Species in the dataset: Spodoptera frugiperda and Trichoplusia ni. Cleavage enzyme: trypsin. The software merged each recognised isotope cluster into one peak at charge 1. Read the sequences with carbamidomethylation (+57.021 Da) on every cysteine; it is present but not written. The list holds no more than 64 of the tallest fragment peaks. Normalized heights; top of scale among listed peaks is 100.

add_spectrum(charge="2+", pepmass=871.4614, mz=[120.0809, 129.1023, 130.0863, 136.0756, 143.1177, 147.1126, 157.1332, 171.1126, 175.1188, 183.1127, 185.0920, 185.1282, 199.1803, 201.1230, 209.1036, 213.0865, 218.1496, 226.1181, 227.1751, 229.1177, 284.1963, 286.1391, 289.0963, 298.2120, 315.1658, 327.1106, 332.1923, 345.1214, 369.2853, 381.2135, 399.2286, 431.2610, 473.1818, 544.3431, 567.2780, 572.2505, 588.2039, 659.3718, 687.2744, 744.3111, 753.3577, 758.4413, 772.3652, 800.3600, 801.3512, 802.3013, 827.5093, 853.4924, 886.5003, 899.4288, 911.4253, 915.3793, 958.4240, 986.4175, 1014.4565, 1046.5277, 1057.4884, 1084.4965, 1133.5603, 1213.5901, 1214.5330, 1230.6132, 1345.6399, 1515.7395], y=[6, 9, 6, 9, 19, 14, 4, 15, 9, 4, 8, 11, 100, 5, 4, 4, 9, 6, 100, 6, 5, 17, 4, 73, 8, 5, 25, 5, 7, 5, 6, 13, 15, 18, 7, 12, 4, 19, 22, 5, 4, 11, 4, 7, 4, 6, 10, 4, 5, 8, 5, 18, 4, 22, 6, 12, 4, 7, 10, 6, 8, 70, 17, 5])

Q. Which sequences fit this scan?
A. IIAVDPSCQVDLVNAK 99%

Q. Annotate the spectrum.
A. y1+ at 147.1126 | y2+ at 218.1496 | y3+ at 332.1923 | y4+ at 431.2610 | y5+ at 544.3431 | y6+ at 659.3718 | y7+ at 758.4413 | y8+ at 886.5003 | y9+ at 1046.5277 | y10+ at 1133.5603 | y10++ at 567.2780 | y11+ at 1230.6132 | y12+ at 1345.6399 | y14+ at 1515.7395 | b2+ at 227.1751 | b3+ at 298.2120 | y1-H2O+ at 129.1023 | y1-NH3+ at 130.0863 | y2-NH3+ at 201.1230 | y3-NH3+ at 315.1658 | y11-NH3+ at 1213.5901 | a2+ at 199.1803 | int. AV-CO at 143.1177 | int. IA-CO at 157.1332 | int. AV at 171.1126 | int. PS at 185.0920 | int. IA at 185.1282 | int. DP at 213.0865 | int. DL at 229.1177 | int. IAV at 284.1963 | int. AVD at 286.1391 | int. CQ at 289.0963 | int. PSC-H2O at 327.1106 | int. PSC at 345.1214 | int. PSCQ at 473.1818 | int. PSCQV at 572.2505 | int. PSCQVD at 687.2744

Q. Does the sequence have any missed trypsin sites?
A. No site was missed.

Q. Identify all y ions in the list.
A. y1, y2, y3, y4, y5, y6, y7, y8, y9, y10, y11, y12 and y14.

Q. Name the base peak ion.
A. mz=227.1751; ion=b2+; description=the first 2 residues (II), charge 1+